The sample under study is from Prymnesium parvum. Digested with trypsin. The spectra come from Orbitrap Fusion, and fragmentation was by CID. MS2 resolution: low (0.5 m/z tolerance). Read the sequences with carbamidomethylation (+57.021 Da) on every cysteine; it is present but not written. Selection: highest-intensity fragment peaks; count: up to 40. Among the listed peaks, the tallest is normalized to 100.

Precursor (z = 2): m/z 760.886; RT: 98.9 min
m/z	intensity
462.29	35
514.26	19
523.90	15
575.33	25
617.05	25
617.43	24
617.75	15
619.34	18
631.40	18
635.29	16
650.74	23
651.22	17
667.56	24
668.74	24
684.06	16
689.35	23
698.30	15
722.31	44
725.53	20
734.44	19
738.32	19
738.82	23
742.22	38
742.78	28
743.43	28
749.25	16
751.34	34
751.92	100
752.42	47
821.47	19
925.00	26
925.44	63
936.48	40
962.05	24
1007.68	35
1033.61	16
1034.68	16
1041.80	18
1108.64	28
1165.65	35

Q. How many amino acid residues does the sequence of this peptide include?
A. Number of residues: 14.

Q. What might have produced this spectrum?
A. ALGNGTADVFLWEK
Confidence in the match: 99%

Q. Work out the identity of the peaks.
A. 462.29 is y3; 575.33 is y4; 722.31 is y5; 821.47 is y6; 936.48 is y7; 1007.68 is y8; 1108.64 is y9; 1165.65 is y10; 725.53 is y13^2; 514.26 is b6; 751.92 is prec-H2O^2

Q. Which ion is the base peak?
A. Ion prec-H2O^2 is the peak at m/z 751.92: the whole peptide after loss of water.

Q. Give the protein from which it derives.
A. Ca3427-like PBP 2 domain-containing protein (AB1Y20_022865, A0AB34JFF3), residues 167 to 180.